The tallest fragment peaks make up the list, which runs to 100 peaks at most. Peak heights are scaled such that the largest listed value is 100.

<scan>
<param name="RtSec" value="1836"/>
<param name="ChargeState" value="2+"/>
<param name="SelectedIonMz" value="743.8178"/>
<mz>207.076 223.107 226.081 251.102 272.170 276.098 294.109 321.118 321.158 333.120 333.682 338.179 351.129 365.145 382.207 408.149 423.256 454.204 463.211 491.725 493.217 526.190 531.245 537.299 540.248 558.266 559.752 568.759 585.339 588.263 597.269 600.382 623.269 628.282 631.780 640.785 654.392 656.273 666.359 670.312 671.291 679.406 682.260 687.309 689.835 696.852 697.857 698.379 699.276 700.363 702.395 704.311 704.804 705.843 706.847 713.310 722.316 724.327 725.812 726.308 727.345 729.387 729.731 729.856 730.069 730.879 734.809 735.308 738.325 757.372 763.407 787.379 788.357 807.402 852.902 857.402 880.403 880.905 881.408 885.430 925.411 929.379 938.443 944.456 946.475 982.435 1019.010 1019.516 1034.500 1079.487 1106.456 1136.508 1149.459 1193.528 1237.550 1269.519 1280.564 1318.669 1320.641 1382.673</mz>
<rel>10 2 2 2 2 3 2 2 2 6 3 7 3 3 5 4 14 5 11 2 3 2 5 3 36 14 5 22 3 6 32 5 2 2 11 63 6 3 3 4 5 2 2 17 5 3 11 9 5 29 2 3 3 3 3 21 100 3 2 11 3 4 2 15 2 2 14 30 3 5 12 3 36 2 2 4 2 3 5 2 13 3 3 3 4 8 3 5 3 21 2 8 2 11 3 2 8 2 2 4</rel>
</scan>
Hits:
1. [+43.0058]-YSGGPGHTEGYYR	99%
Mods: carbamylation on the N-terminus | Elemental formula: C65H87N19O22 | Monoisotopic mass: 1485.6273 Da | Species: Homo sapiens | Observed mass: 1485.621 Da | Order taken from the database: G10-Y11, Y12-R13
Labelled peaks: 207.076 b(1); 276.098 b(2)-H2O; 294.109 b(2); 321.158 y(2)-NH3; 333.120 b(3)-H2O; 338.179 y(2); 351.129 b(3); 408.149 b(4); 454.204 y(7)-H2O²⁺; 463.211 y(7)²⁺; 491.725 y(8)²⁺; 531.245 y(9)-H2O²⁺; 540.248 y(9)²⁺; 558.266 y(4); 559.752 y(10)-H2O²⁺; 568.759 y(10)²⁺; 588.263 y(11)-H2O²⁺; 597.269 y(11)²⁺; 631.780 y(12)-H2O²⁺; 640.785 y(12)²⁺; 671.291 a(7); 687.309 y(5); 699.276 b(7); 734.809 prec-H2O²⁺; 735.308 prec-NH3²⁺; 788.357 y(6); 925.411 y(7); 929.379 b(9); 982.435 y(8); 1079.487 y(9); 1136.508 y(10); 1149.459 b(11); 1193.528 y(11); 1280.564 y(12)

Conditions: Material from Homo sapiens was analysed. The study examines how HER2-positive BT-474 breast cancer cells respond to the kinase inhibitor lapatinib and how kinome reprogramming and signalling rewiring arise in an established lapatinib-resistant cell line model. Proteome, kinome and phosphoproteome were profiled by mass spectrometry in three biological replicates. Recorded for this sample: strain: BT-474; material: cultured breast cancer cells; extract: full proteome, hydrophilic strong anion exchange fractionation; fraction: 20. Enzyme used for proteolysis: trypsin. Acquired with HCD fragmentation.